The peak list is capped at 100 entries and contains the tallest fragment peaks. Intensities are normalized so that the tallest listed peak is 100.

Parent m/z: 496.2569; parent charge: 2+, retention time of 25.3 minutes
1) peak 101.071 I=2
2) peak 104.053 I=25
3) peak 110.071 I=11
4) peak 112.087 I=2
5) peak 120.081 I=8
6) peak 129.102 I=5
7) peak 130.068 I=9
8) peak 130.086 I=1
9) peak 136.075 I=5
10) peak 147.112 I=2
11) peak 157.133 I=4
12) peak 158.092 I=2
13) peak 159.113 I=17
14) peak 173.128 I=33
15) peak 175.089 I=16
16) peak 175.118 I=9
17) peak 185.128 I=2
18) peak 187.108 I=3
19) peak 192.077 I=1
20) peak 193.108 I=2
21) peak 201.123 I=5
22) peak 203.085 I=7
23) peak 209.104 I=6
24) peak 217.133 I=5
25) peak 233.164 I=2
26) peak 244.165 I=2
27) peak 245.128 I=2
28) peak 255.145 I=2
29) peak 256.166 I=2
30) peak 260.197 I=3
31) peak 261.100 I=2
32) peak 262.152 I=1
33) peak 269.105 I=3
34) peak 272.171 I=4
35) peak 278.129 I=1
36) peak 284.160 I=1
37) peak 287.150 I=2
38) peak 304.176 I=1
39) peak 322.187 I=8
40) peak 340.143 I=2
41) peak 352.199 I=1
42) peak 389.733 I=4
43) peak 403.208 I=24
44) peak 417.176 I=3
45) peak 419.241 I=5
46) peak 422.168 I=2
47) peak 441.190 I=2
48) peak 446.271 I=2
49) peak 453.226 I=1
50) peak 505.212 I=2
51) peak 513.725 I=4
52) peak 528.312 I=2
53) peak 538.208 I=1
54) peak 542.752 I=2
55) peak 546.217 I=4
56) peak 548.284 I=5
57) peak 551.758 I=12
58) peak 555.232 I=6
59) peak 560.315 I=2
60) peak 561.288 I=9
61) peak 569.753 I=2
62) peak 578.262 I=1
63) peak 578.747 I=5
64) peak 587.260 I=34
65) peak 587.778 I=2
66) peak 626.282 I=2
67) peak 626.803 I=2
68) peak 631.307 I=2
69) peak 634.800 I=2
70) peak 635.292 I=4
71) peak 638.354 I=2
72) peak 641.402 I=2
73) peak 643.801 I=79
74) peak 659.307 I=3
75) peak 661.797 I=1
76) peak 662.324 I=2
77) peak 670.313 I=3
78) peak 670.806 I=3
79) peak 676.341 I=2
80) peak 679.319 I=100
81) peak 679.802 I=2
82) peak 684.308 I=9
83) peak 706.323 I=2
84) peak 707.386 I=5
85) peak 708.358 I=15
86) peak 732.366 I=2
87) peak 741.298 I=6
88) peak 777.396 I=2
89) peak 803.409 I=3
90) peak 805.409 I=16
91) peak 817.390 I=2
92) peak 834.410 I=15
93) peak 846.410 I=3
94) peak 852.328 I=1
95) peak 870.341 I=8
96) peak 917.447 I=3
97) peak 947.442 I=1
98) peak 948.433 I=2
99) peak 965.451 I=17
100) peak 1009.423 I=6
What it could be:
1. SVPFGDELK: 0.98
Mods: none
Elemental formula: C45H70N10O15
Precursor mass error: -3.0 ppm
Source protein: Phosphoribosyl-AMP cyclohydrolase (hisI, B2UPH1)
Order not shown by the fragments: S1-V2, G5-E7
What each peak is:
- 147.112: y1 +K
- 260.197: y2 +L
- 561.288: y5 +GDE
- 708.358: y6 +F
- 805.409: y7 +P
- 403.208: y7²⁺
- 187.108: b2 +SV
- 284.160: b3 +P
- 129.102: y1-H2O
- 130.086: y1-NH3
- 159.113: a2
- 256.166: a3
- 120.081: immonium F
Probably co-isolated: MALFREGENYCR, 3+, precursor 496.90. Ions: y1 175.118, b2 203.085, y2 278.129, y3 441.190, y4 555.232, y6 741.298, y7 870.341

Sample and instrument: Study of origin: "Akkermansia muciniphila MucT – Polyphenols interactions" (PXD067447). Species sampled: Akkermansia muciniphila ATCC BAA-835. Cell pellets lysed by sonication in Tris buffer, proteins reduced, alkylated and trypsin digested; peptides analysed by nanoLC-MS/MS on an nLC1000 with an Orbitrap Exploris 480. The sample: strain: MucT (ATCC BAA-835); material: cells; medium: basal medium; treatment: vehicle control; time: 21 h. Proteins were subjected to digestion with trypsin. Instrument: Orbitrap Exploris 480; fragmentation: HCD.